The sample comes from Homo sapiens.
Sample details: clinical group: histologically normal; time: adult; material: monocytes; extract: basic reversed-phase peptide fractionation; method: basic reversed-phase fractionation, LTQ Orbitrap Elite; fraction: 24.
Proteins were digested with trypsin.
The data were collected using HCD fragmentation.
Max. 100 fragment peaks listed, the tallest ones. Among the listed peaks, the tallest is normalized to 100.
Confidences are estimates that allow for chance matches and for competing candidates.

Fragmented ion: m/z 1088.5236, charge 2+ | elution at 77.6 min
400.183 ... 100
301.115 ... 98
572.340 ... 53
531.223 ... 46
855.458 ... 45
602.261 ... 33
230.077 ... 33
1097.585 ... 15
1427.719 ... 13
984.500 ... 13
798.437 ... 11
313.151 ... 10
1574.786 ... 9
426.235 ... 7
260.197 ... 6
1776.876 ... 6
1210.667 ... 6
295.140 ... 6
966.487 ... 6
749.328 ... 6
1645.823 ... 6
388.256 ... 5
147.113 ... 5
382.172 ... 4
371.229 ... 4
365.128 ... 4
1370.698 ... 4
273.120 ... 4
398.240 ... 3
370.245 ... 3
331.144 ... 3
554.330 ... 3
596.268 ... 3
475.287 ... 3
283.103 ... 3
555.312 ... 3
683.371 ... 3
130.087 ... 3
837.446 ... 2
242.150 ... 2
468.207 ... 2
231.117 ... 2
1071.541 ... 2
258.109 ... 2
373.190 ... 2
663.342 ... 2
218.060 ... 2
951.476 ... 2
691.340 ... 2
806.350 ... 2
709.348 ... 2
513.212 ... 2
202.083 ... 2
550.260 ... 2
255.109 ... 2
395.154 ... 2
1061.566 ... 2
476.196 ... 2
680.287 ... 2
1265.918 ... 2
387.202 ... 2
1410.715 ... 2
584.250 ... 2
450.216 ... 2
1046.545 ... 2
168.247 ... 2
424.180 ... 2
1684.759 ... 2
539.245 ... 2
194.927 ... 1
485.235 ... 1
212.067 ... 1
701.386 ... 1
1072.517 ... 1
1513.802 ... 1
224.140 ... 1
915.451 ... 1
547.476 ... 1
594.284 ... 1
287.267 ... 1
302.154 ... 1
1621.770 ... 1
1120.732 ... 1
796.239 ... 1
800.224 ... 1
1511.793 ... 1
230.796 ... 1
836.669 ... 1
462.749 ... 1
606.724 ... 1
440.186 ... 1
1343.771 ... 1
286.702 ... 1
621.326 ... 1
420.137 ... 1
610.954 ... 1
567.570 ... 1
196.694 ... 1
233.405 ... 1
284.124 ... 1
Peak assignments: 147.113 -> y1 +K | 260.197 -> y2 +L | 388.256 -> y3 +Q | 475.287 -> y4 +S | 572.340 -> y5 +P | 701.386 -> y6 +E | 798.437 -> y7 +P | 855.458 -> y8 +G | 984.500 -> y9 +E | 1097.585 -> y10 +L | 1210.667 -> y11 +I | 1370.698 -> y12 +C(+57.02) | 1427.719 -> y13 +G | 1574.786 -> y14 +F | 1645.823 -> y15 +A | 1776.876 -> y16 +M | 230.077 -> b2 +(+43.01)-DA | 301.115 -> b3 +A | 400.183 -> b4 +V | 531.223 -> b5 +M | 602.261 -> b6 +A | 749.328 -> b7 +F | 806.350 -> b8 +G | 130.087 -> y1-17 | 370.245 -> y3-18 | 371.229 -> y3-17 | 554.330 -> y5-18 | 555.312 -> y5-17 | 683.371 -> y6-18 | 837.446 -> y8-18 | 966.487 -> y9-18 | 212.067 -> b2-18 | 283.103 -> b3-18 | 382.172 -> b4-18 | 513.212 -> b5-18 | 584.250 -> b6-18 | 202.083 -> a2 | 273.120 -> a3 | 218.060 -> internal GC(+57.02) | 231.117 -> internal VM | 242.150 -> internal QL | 284.124 -> internal EGP | 295.140 -> internal PSQ-18 | 302.154 -> internal AVM | 313.151 -> internal PSQ | 331.144 -> internal GC(+57.02)I | 365.128 -> internal FGC(+57.02) | 373.190 -> internal AAVM | 426.235 -> internal PSQL | 539.245 -> internal PEPSQ
Putative IDs: {"(+43.01)-DAAVMAFGC(+57.02)ILEGPEPSQLK": "confident, 99%"}
Mods: carbamylation on the N-terminus and carbamidomethylation on C9
Elemental formula: C94H150N24O31S2
Monoisotopic mass: 2175.0340 Da
Share of listed intensity explained: 89%
Protein match: Importin subunit beta-1 (KPNB1, Q14974)
Protein's organism: Homo sapiens
Order taken from the database: D1-A2